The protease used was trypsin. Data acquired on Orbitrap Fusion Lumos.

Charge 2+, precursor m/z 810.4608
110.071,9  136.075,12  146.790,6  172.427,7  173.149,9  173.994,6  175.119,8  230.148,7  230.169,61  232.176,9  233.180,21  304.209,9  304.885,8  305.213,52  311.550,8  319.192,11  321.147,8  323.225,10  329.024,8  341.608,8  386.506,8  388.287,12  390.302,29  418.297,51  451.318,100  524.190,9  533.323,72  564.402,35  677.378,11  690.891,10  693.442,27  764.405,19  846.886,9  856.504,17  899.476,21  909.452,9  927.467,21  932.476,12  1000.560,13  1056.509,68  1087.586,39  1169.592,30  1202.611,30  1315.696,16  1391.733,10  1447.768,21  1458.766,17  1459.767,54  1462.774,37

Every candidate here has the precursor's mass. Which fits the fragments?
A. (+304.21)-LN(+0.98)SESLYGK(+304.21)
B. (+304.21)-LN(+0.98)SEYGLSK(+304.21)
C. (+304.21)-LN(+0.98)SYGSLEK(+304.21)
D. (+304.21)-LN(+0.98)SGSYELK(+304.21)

Answer: D
A count of matched b and y ions gives 7 for A, 7 for B, 9 for C and 14 for D.

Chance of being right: 0.99
Marked peaks: {"136.075": "Y immonium", "305.213": "whole tag", "390.302": "a1", "418.297": "b1", "451.318": "y1", "533.323": "b2", "564.402": "y2", "677.378": "b4", "693.442": "y3", "764.405": "b5", "856.504": "y4", "899.476": "a6", "909.452": "b6-H2O", "927.467": "b6", "1000.560": "y6", "1056.509": "b7", "1087.586": "y7", "1169.592": "b8", "1202.611": "y8"}